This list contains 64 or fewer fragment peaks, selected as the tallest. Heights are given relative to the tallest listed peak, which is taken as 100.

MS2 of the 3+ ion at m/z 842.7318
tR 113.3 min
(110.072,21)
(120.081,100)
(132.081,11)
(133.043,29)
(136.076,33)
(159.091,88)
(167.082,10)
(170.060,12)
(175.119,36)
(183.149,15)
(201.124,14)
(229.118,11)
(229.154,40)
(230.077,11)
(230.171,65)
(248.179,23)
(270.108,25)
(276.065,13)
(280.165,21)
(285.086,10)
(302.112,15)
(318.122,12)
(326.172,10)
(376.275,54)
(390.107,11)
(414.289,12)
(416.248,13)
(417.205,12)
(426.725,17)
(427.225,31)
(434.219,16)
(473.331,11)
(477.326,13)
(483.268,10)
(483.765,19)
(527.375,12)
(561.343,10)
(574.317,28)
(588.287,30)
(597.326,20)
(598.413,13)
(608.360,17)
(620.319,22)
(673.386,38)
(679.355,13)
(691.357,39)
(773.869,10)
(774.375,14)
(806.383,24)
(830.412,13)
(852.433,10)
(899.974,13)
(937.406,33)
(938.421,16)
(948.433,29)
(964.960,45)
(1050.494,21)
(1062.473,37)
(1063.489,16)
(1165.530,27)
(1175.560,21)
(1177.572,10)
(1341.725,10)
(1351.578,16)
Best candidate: (+229.16)-WGTVC(+57.02)DNLWDLMDASVVC(+57.02)R
Probability: 0.99
Other candidates: -
Molecular formula: C106[13C]4H169N28[15N]O33S3 | Monoisotopic mass: 2525.1704 Da | Precursor error: +1.2 ppm | Protein: Galectin-3-binding protein (CANT1, A0A8C0RWJ2) | Location: 422-440 | Species: Canis lupus | Measured neutral mass: 2525.174 Da
Annotation:
- imm(C(cam)), 133.04
- imm(W), 159.09
- y1, 175.12
- intact tag, 230.17
- y2-NH3, 318.12
- int. C(+57.02)DN, 390.11
- b1, 416.25
- y3, 434.22
- b3, 574.32
- y5, 620.32
- b4, 673.39
- y6, 691.36
- y7, 806.38
- y8, 937.41
- b6, 948.43
- y9, 1050.49
- b7, 1062.47
- y10, 1165.53
- b8, 1175.56

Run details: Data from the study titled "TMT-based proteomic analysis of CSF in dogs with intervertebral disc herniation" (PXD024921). The specimen is from Canis lupus familiaris. The sample: material: cerebrospinal fluid; multiplexed groups: intervertebral disc herniation and healthy control, with pooled internal standard. The sample was digested using trypsin. The instrument was Q Exactive Plus.